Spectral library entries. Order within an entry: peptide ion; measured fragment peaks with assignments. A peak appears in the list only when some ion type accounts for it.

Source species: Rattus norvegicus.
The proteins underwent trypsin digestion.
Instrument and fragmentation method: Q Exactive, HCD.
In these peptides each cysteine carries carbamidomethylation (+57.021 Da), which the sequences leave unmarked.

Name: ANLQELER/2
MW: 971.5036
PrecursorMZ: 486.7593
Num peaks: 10
158.092 24 a2+
169.061 28 b2-NH3+
175.121 100 y1+
186.087 58 b2+
299.171 34 b3+
304.164 24 y2+
417.245 38 y3+
546.288 41 y4+
674.348 43 y5+
787.426 28 y6+
Probability correct: 0.99

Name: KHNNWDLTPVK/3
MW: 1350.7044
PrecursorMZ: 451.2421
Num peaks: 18
147.113 63 y1+
159.091 62 immonium W
246.181 14 y2+
249.135 9 b2-NH3+
266.161 9 b2+
343.234 100 y3+
398.180 9 b6++
426.272 7 y4-H2O+
444.280 32 y4+
477.219 14 b4-NH3+
494.247 10 b4+
557.364 16 y5+
663.302 5 b5-NH3+
672.393 38 y6+
778.334 8 b6-NH3+
795.353 12 b6+
858.465 6 y7+
991.473 5 b8-H2O+
Probability correct: 0.99

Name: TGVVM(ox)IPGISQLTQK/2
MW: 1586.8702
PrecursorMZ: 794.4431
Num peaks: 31
147.113 5 y1+
159.077 5 b2+
173.129 4 int. IS-CO
201.124 3 int. IS
233.132 7 int. M(ox)I-CO
247.111 21 int. VM(ox)
258.145 25 b3+
261.127 4 int. M(ox)I
329.219 3 a4+
346.180 3 int. VVM(ox)
357.214 8 b4+
376.220 3 y3+
403.205 3 int. GVVM(ox)
440.252 8 b5-CH4SO+
476.256 4 a5+
483.258 3 int. PGISQ
486.235 9 b5-H2O+
489.308 3 y4+
504.249 17 b5+
553.336 10 b6-CH4SO+
589.335 8 a6+
596.341 5 int. PGISQL
617.338 10 b6+
704.397 8 y6+
874.497 5 y8+
953.536 3 y9-H2O+
954.529 4 y9-NH3+
971.551 100 y9+
1084.640 14 y10+
1167.676 5 y11-CH4SO+
1231.680 11 y11+
Probability correct: 0.99